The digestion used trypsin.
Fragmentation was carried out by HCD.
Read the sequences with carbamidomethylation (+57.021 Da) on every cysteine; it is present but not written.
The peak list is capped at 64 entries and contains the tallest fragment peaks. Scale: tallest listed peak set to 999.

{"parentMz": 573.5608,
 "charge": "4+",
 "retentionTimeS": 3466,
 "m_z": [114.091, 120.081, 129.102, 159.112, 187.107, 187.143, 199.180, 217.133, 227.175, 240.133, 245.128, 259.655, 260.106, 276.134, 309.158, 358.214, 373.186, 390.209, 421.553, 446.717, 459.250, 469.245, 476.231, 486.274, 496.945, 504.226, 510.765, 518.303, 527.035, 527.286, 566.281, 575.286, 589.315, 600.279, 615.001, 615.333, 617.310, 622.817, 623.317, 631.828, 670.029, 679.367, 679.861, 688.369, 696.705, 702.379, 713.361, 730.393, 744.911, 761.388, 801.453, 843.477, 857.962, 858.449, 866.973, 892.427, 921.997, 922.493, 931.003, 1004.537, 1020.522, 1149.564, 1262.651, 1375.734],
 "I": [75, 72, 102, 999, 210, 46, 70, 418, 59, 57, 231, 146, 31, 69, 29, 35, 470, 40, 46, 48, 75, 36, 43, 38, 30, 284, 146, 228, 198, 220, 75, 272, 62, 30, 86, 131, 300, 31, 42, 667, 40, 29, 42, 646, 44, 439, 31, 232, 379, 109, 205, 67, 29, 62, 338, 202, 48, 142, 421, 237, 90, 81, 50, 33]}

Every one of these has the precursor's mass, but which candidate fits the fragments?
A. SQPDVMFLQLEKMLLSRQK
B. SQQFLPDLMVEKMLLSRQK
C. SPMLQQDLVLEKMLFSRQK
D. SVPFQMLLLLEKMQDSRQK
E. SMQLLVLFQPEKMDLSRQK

SVPFQMLLLLEKMQDSRQK (D). How many b and y ions does each candidate match? 2 for A, 2 for B, 2 for C, 24 for D and 2 for E.

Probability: 99%
Peak assignments: 518.303 = y4, 259.655 = y4²⁺, 761.388 = y6, 892.427 = y7, 446.717 = y7²⁺, 1020.522 = y8, 510.765 = y8²⁺, 1149.564 = y9, 575.286 = y9²⁺, 1262.651 = y10, 631.828 = y10²⁺, 421.553 = y10³⁺, 1375.734 = y11, 688.369 = y11²⁺, 459.250 = y11³⁺, 744.911 = y12²⁺, 496.945 = y12³⁺, 801.453 = y13²⁺, 866.973 = y14²⁺, 931.003 = y15²⁺, 1004.537 = y16²⁺, 670.029 = y16³⁺, 702.379 = y17³⁺, 527.035 = y17⁴⁺, 187.107 = b2, 129.102 = y1-H2O, 566.281 = y9-H2O²⁺, 622.817 = y10-H2O²⁺, 623.317 = y10-NH3²⁺, 679.367 = y11-H2O²⁺, 679.861 = y11-NH3²⁺, 857.962 = y14-H2O²⁺, 921.997 = y15-H2O²⁺, 922.493 = y15-NH3²⁺, 159.112 = a2, 199.180 = int(LL-CO), 217.133 = int(PF-CO), 227.175 = int(LL), 245.128 = int(PF), 260.106 = int(QM), 276.134 = int(FQ), 358.214 = int(MLL), 373.186 = int(PFQ), 486.274 = int(QMLL), 504.226 = int(PFQM), 617.310 = int(PFQML), 730.393 = int(PFQMLL), 120.081 = immonium F, 527.286 = y17⁴⁺ iso1